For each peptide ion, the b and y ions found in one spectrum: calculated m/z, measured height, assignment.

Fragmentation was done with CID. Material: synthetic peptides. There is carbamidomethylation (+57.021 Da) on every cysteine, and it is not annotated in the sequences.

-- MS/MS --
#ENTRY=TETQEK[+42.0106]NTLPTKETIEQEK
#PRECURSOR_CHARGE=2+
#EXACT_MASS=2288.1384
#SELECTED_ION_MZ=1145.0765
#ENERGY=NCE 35
404.214|30 "y_3"
533.257|80 "y_4"
589.246|30 "b_5"
592.793|10 "b_10(2+)"
643.317|20 "b_11(2+)"
646.341|30 "y_5"
658.359|10 "y_11(2+)"
708.883|10 "y_12(2+)"
747.388|100 "y_6"
759.352|30 "b_6"
771.886|10 "b_13(2+)"
822.410|20 "b_14(2+)"
850.957|50 "y_14(2+)"
873.395|30 "b_7"
876.431|110 "y_7"
915.478|80 "y_15(2+)"
943.473|20 "b_16(2+)"
974.443|70 "b_8"
979.508|10 "y_16(2+)"
1004.526|60 "y_8"
1007.502|40 "b_17(2+)"
1030.031|390 "y_17(2+)"
1072.024|80 "b_18(2+)"
1087.527|120 "b_9"
1105.573|40 "y_9"
1184.579|90 "b_10"
1202.626|999 "y_10"
1315.710|180 "y_11"
1416.758|110 "y_12"
1530.801|130 "y_13"
1542.765|40 "b_13"
1643.812|40 "b_14"
1700.906|70 "y_14"
1756.896|90 "b_15"
1829.949|20 "y_15"
1885.939|70 "b_16"

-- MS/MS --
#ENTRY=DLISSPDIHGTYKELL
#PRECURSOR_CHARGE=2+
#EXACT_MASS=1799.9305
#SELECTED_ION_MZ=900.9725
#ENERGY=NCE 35
342.202|148 "b_3"
429.234|74 "b_4"
480.761|74 "y_8(2+)"
502.324|111 "y_4"
516.266|37 "b_5"
568.783|148 "b_11(2+)"
594.817|74 "y_10(2+)"
613.319|37 "b_6"
643.343|185 "y_11(2+)"
650.314|74 "b_12(2+)"
665.387|185 "y_5"
686.859|185 "y_12(2+)"
714.362|74 "b_13(2+)"
728.346|74 "b_7"
730.375|444 "y_13(2+)"
766.435|111 "y_6"
778.883|629 "b_14(2+)"
786.917|407 "y_14(2+)"
823.456|333 "y_7"
835.425|999 "b_15(2+)"
841.430|111 "b_8"
843.459|444 "y_15(2+)"
960.515|296 "y_8"
978.489|259 "b_9"
1035.510|74 "b_10"
1073.599|333 "y_9"
1136.558|148 "b_11"
1188.626|74 "y_10"
1285.679|592 "y_11"
1299.622|148 "b_12"
1372.711|222 "y_12"
1427.717|111 "b_13"
1459.743|333 "y_13"

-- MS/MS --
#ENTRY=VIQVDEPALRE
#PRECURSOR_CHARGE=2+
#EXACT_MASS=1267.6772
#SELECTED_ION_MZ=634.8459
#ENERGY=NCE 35
304.162|230 "y_2"
341.218|370 "b_3"
417.246|70 "y_3"
440.287|340 "b_4"
464.740|40 "y_8(2+)"
488.283|70 "y_4"
528.770|10 "y_9(2+)"
555.314|150 "b_5"
561.319|410 "b_10(2+)"
585.336|749 "y_5"
684.356|380 "b_6"
714.378|270 "y_6"
781.409|70 "b_7"
829.405|909 "y_7"
852.446|60 "b_8"
928.473|999 "y_8"
965.530|250 "b_9"
1121.631|50 "b_10"

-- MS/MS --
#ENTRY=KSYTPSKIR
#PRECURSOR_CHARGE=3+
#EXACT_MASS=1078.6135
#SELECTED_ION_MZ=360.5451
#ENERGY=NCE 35
175.119|50 "y_1"
288.203|80 "y_2"
289.153|20 "b_5(2+)"
300.695|70 "y_5(2+)"
332.669|20 "b_6(2+)"
351.219|120 "y_6(2+)"
379.198|20 "b_3"
396.716|60 "b_7(2+)"
416.298|50 "y_3"
432.751|100 "y_7(2+)"
453.258|10 "b_8(2+)"
476.267|999 "y_8(2+)"
480.245|20 "b_4"
503.330|30 "y_4"
600.383|80 "y_5"
701.430|20 "y_6"

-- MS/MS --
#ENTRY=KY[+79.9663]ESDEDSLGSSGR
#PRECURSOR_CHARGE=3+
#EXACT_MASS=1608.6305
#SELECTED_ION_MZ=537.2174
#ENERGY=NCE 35
175.119|20 "y_1"
232.140|40 "y_2"
288.659|20 "y_6(2+)"
319.172|50 "y_3"
332.175|20 "y_7(2+)"
372.132|10 "b_2"
389.688|20 "y_8(2+)"
406.204|160 "y_4"
416.642|20 "b_6(2+)"
463.226|999 "y_5"
474.155|50 "b_7(2+)"
501.174|40 "b_3"
511.723|60 "y_10(2+)"
517.671|320 "b_8(2+)"
574.213|709 "b_9(2+)"
576.310|60 "y_6"
588.207|20 "b_4"
602.724|250 "b_10(2+)"
646.240|100 "b_11(2+)"
663.342|20 "y_7"
689.756|70 "b_12(2+)"
703.233|20 "b_5"
718.267|20 "b_13(2+)"
741.275|60 "y_13(2+)"
832.276|20 "b_6"
947.303|30 "b_7"
1034.335|80 "b_8"

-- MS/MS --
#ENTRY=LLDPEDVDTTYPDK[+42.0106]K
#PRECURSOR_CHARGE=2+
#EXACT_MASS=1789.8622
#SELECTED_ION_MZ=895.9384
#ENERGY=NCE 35
317.218|150 "y_2"
342.202|90 "b_3"
432.245|20 "y_3"
529.298|639 "y_4"
568.298|20 "b_5"
683.325|50 "b_6"
692.361|190 "y_5"
725.341|999 "y_12(2+)"
782.393|360 "b_7"
793.409|90 "y_6"
839.396|30 "y_14(2+)"
998.468|40 "b_9"
1009.484|310 "y_8"
1099.515|90 "b_10"
1108.552|100 "y_9"
1223.579|70 "y_10"
1262.579|300 "b_11"
1449.674|160 "y_12"
1474.658|40 "b_13"
1564.701|70 "y_13"
1644.764|20 "b_14"

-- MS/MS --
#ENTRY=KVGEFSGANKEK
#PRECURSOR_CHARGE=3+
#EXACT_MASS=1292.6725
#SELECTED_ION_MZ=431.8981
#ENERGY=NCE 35
147.113|40 "y_1"
228.171|20 "b_2"
259.650|30 "y_4(2+)"
276.155|20 "y_2"
295.169|30 "y_5(2+)"
323.680|140 "y_6(2+)"
324.671|20 "b_6(2+)"
353.182|10 "b_7(2+)"
367.196|120 "y_7(2+)"
388.701|60 "b_8(2+)"
404.250|40 "y_3"
414.235|130 "b_4"
440.730|160 "y_8(2+)"
505.251|30 "y_9(2+)"
509.769|40 "b_10(2+)"
518.293|160 "y_4"
533.762|999 "y_10(2+)"
561.303|90 "b_5"
574.291|160 "b_11(2+)"
583.296|789 "y_11(2+)"
589.330|70 "y_5"
646.352|180 "y_6"
648.335|40 "b_6"
705.357|40 "b_7"
733.384|70 "y_7"
776.394|20 "b_8"
880.452|20 "y_8"
890.437|20 "b_9"

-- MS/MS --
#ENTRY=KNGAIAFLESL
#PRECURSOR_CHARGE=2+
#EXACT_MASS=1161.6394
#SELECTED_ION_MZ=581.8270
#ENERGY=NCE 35
219.134|400 "y_2"
243.145|100 "b_2"
348.177|170 "y_3"
371.204|70 "b_4"
408.242|30 "b_8(2+)"
461.261|539 "y_4"
472.764|160 "b_9(2+)"
484.288|629 "b_5"
516.280|480 "b_10(2+)"
555.325|559 "b_6"
608.329|360 "y_5"
679.366|470 "y_6"
702.393|899 "b_7"
792.450|110 "y_7"
815.477|579 "b_8"
920.509|30 "y_9"
944.520|999 "b_9"
1031.552|180 "b_10"

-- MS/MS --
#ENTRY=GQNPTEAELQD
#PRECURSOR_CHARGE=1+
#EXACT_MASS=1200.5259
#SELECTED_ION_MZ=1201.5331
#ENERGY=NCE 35
575.267|30 "y_5"
627.273|130 "b_6"
698.310|110 "b_7"
704.310|50 "y_6"
805.357|20 "y_7"
827.353|350 "b_8"
902.410|460 "y_8"
940.437|659 "b_9"
1016.453|190 "y_9"
1068.496|999 "b_10"

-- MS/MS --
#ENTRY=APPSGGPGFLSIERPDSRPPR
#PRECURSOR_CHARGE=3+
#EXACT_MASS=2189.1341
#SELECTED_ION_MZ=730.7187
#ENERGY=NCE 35
272.172|30 "y_2"
306.682|30 "y_5(2+)"
490.773|20 "y_8(2+)"
612.358|20 "y_5"
655.352|20 "y_11(2+)"
711.894|20 "y_12(2+)"
862.466|20 "y_15(2+)"
890.976|40 "y_16(2+)"
911.466|10 "b_18(2+)"
919.487|60 "y_17(2+)"
963.003|80 "y_18(2+)"
1011.529|999 "y_19(2+)"

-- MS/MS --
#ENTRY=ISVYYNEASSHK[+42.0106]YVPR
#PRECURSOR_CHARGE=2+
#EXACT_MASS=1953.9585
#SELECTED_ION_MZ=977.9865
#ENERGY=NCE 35
272.172|30 "y_2"
371.240|200 "y_3"
463.255|50 "b_4"
508.270|30 "y_8(2+)"
534.303|450 "y_4"
543.788|30 "y_9(2+)"
608.309|60 "y_10(2+)"
626.318|20 "b_5"
665.331|130 "y_11(2+)"
704.409|649 "y_5"
711.338|30 "b_12(2+)"
740.361|60 "b_6"
746.863|430 "y_12(2+)"
792.870|20 "b_13(2+)"
828.394|829 "y_13(2+)"
841.468|559 "y_6"
842.404|340 "b_14(2+)"
869.404|120 "b_7"
877.928|500 "y_14(2+)"
921.444|350 "y_15(2+)"
928.500|649 "y_7"
940.441|70 "b_8"
1015.532|999 "y_8"
1027.473|40 "b_9"
1086.569|929 "y_9"
1215.612|430 "y_10"
1251.564|210 "b_11"
1329.655|759 "y_11"
1421.670|320 "b_12"
1492.718|320 "y_12"
1584.733|350 "b_13"
1655.781|80 "y_13"
1683.801|679 "b_14"
1754.850|20 "y_14"
1780.854|20 "b_15"

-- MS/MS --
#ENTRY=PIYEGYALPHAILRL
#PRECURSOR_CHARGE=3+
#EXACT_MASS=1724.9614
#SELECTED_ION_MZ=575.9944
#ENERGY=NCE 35
211.144|60 "b_2"
293.208|10 "y_5(2+)"
361.737|30 "y_6(2+)"
374.207|30 "b_3"
401.287|40 "y_3"
410.264|130 "y_7(2+)"
466.806|30 "y_8(2+)"
502.324|40 "y_9(2+)"
503.250|60 "b_4"
514.371|50 "y_4"
560.271|60 "b_5"
583.856|20 "y_10(2+)"
585.408|50 "y_5"
606.806|20 "b_11(2+)"
612.367|210 "y_11(2+)"
663.348|20 "b_12(2+)"
676.888|140 "y_12(2+)"
719.890|20 "b_13(2+)"
722.467|40 "y_6"
723.335|60 "b_6"
758.420|999 "y_13(2+)"
794.372|40 "b_7"
797.941|30 "b_14(2+)"
814.962|120 "y_14(2+)"
819.520|190 "y_7"
907.456|30 "b_8"
932.604|40 "y_8"
1003.641|30 "y_9"
1004.509|10 "b_9"